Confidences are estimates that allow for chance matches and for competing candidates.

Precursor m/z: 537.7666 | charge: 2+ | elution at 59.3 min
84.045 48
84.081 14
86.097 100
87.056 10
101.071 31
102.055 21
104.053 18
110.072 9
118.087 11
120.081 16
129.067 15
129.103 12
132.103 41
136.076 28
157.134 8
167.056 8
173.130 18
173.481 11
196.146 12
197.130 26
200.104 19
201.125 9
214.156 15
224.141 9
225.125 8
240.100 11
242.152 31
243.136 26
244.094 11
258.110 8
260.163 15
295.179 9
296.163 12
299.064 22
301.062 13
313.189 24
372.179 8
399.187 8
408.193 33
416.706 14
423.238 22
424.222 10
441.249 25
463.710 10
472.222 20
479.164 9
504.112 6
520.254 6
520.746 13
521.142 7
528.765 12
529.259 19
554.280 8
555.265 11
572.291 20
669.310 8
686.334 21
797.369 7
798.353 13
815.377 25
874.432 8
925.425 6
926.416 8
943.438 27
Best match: QLAQMNEQL (prob. 0.99)
Modifications: none
Molecular formula: C44H75N13O16S
Monoisotopic mass: 1073.5175 Da
Precursor error: +1.0 ppm
Share of listed intensity explained: 66%
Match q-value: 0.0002
Protein match: Shugoshin 2 (SGO2, Q562F6)
Location: 456-464
Observed mass: 1073.519 Da
Residues the ladder does not order: Q1-L2
Fragment assignments:
  86.10 imm. L/I
  84.05 imm. E-H2O
  132.10 y1
  101.07 a1
  242.15 b2
  943.44 b8
  243.14 y2-NH3
  815.38 b7
  441.25 b4
  313.19 b3
  423.24 b4-H2O
  686.33 b6
  102.06 imm. E
  572.29 b5
  529.26 p-NH3²⁺
  200.10 AQ internal
  104.05 imm. M
  260.16 y2
  214.16 a2
  798.35 b7-NH3
  296.16 b3-NH3
  528.77 p-H2O²⁺
  555.27 b5-NH3
  244.09 NE internal
  240.10 EQ-H2O internal
  87.06 imm. N
  424.22 b4-NH3
  224.14 b2-H2O
  295.18 b3-H2O
  926.42 b8-NH3
  225.13 b2-NH3
  554.28 b5-H2O
  669.31 b6-NH3
  372.18 y3-NH3
  258.11 EQ internal
  797.37 b7-H2O
  925.43 b8-H2O

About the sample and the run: Sample: Homo sapiens. Sample conditions: run type: fraction series; strain: SK-N-MC expressing HLA-A*02:01; material: cells; health: Ewing sarcoma; treatment: interferon gamma; dose: 100 IU/mL; time: 24 h; extract: HLA class I peptides (bb7.2 immunoprecipitation); fraction: 6. No protease was used to prepare these peptides. Precursors were fragmented using HCD; instrument: Orbitrap Fusion.